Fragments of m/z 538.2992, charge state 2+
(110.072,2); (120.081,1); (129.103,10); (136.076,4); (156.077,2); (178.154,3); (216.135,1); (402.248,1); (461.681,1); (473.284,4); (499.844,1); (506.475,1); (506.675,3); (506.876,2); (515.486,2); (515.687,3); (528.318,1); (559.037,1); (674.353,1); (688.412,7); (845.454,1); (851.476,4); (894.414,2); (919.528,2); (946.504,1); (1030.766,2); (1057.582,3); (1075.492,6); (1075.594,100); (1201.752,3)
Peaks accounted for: 402.25 (y3), 473.28 (y4), 688.41 (y6), 851.48 (y7), 674.35 (b6), 1075.59 (prec), 136.08 (imm Y)
Assignment: [-17.0265]-QLYSKAVQR 0.90
Mods: cyclisation to pyroglutamate on the N-terminus; Chemical formula: C48H78N14O14; Error: +1.5 ppm; Intensity explained: 69%; Bond coverage: 4 of 8; Protein: WD and tetratricopeptide repeats protein 1 (WDTC1, Q8N5D0); Location: 383-391; Taxon: Homo sapiens; Observed mass: 1074.584 Da; Residues the ladder does not order: Q1-L2, S4-K5, V7-R9

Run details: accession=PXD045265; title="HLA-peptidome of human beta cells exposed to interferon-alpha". The specimen is from Homo sapiens. HLA-I immunoprecipitation with W6/32 antibody, peptides eluted in 10% acetic acid, fractionated by RP-HPLC (odd/even pools), analysed on Ultimate 3000 RSLCnano with Fusion Lumos, C18 column, DDA, label-free. Sample details: strain: ECN90 beta-cell line; material: pancreatic beta cells; treatment: interferon-alpha; fraction: even HPLC fractions pool. The experiment did not involve protease digestion of the sample.